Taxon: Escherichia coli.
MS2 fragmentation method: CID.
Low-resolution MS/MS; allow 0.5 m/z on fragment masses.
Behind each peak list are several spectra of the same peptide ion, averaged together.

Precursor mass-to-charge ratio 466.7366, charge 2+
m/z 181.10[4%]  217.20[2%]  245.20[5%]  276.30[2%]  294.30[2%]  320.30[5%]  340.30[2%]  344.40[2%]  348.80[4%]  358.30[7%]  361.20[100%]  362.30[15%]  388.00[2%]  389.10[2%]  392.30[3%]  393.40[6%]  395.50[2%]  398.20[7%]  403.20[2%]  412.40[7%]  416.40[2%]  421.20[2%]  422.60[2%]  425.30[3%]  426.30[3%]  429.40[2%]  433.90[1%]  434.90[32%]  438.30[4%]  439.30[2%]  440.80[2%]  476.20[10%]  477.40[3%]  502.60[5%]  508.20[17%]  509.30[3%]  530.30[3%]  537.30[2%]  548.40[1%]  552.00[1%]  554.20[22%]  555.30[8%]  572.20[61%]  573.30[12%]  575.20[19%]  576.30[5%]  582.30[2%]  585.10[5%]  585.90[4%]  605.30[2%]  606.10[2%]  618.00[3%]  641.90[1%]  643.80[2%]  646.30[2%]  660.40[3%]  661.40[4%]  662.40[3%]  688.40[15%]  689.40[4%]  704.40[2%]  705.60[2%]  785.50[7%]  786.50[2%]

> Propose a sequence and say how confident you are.
M[Oxidation]PIVDWR, very strong, 99%

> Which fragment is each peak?
b2+ 245.20
b3+ 358.30
y2+ 361.20
y2+ isotope 362.30
y3+ 476.20
y3+ isotope 477.40
b5-H2O+ 554.20
b5-H2O+ isotope 555.30
b5+ 572.20
b5+ isotope 573.30
y4+ 575.20
y4+ isotope 576.30
y5+ 688.40
y5+ isotope 689.40
y6+ 785.50
y6+ isotope 786.50

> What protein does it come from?
GTPase HflX (hflX, P25519), residues 406 to 412.